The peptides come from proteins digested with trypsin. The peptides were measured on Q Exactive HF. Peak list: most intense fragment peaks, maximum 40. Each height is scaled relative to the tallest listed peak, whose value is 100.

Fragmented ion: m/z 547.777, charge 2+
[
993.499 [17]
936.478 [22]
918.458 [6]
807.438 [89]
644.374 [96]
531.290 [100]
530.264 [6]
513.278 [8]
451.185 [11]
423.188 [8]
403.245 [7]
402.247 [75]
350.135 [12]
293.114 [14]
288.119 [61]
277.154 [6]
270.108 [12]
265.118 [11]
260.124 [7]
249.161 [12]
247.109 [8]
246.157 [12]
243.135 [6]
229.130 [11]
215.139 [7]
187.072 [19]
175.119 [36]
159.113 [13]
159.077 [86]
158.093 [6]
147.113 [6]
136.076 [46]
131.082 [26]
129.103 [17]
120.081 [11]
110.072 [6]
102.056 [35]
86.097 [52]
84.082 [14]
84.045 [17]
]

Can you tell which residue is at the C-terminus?
Arginine, written R.

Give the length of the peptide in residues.
The peptide has 10 residues.

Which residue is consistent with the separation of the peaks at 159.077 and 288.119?
A difference of 129.042 is observed; it matches glutamate (E), residue mass 129.043.

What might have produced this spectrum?
TGEYLEGVAR
Certainty: 0.99

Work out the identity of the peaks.
175.119 = y(1) +R, 246.157 = y(2) +A, 402.247 = y(4) +GV, 531.290 = y(5) +E, 644.374 = y(6) +L, 807.438 = y(7) +Y, 936.478 = y(8) +E, 993.499 = y(9) +G, 159.077 = b(2) +TG, 288.119 = b(3) +E, 451.185 = b(4) +Y, 158.093 = y(1)-NH3, 229.130 = y(2)-NH3, 513.278 = y(5)-H2O, 270.108 = b(3)-H2O, 131.082 = a(2), 260.124 = a(3), 423.188 = a(4), 187.072 = int(GE), 215.139 = int(LE-CO), 243.135 = int(LE), 249.161 = int(YL-CO), 265.118 = int(EY-CO), 277.154 = int(YL), 293.114 = int(EY), 350.135 = int(GEY), 84.045 = Imm-E-H2O, 86.097 = Imm-L/I, 102.056 = Imm-E, 136.076 = Imm-Y

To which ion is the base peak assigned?
m/z 531.290 is due to y(5), that is, the last 5 residues (EGVAR), charge 1+.

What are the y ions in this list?
y1, y2, y4, y5, y6, y7, y8 and y9.

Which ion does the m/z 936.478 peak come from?
For m/z 936.478, the assignment is y(8): the last 8 residues (EYLEGVAR), charge 1+.

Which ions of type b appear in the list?
b2, b3 and b4.